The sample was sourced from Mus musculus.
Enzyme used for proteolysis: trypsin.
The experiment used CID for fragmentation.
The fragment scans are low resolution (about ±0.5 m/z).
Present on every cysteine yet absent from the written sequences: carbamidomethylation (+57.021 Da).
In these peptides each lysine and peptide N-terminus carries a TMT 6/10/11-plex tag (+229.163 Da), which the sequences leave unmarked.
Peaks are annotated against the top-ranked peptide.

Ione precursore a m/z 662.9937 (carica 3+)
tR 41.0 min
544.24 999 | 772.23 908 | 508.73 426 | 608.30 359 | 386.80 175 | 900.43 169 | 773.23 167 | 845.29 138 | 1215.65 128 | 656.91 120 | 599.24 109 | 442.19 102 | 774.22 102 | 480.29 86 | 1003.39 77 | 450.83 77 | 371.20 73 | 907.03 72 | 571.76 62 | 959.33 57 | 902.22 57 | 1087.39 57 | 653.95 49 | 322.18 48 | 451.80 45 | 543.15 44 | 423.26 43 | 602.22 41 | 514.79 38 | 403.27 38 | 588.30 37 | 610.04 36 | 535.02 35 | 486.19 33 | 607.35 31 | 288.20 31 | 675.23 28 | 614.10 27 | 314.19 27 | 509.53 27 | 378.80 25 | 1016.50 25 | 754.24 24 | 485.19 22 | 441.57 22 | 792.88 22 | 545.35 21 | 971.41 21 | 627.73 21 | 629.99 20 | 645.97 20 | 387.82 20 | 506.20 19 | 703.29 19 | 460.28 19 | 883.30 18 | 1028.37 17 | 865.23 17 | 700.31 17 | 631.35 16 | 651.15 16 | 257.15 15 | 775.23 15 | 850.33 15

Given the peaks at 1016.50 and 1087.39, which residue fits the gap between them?
The gap comes to 70.89. The residue that fits is alanine (A), residue mass 71.04.

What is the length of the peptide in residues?
A total of 19 residues.

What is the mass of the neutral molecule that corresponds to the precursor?
1985.959 Da [(m/z − 1.00728) × 3].

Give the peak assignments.
| m/z | ion |
|---|---|
| 288.20 | y2 |
| 588.30 | y5 |
| 675.23 | y6 |
| 772.23 | y7 |
| 386.80 | y7(2+) |
| 900.43 | y8 |
| 971.41 | y9 |
| 486.19 | y9(2+) |
| 1028.37 | y10 |
| 514.79 | y10(2+) |
| 543.15 | y11(2+) |
| 571.76 | y12(2+) |
| 607.35 | y13(2+) |
| 602.22 | b4 |
| 845.29 | b7 |
| 902.22 | b8 |
| 959.33 | b9 |
| 480.29 | b9(2+) |
| 1016.50 | b10 |
| 508.73 | b10(2+) |
| 1087.39 | b11 |
| 544.24 | b11(2+) |
| 1215.65 | b12 |
| 608.30 | b12(2+) |
| 792.88 | b16(2+) |
| 754.24 | y7-18 |
| 599.24 | b12-18(2+) |
| 773.23 | y7 isotope |

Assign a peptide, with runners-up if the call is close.
DAGETAAGGGAQPSGQDLR (very strong, 99%)

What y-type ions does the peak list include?
y2, y5, y6, y7, y8, y9, y10, y11, y12 and y13.

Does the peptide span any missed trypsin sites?
There are none.

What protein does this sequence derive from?
Tubby protein (Tub, P50586), residues 164 to 182.

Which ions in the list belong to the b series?
b4, b7, b8, b9, b10, b11, b12 and b16.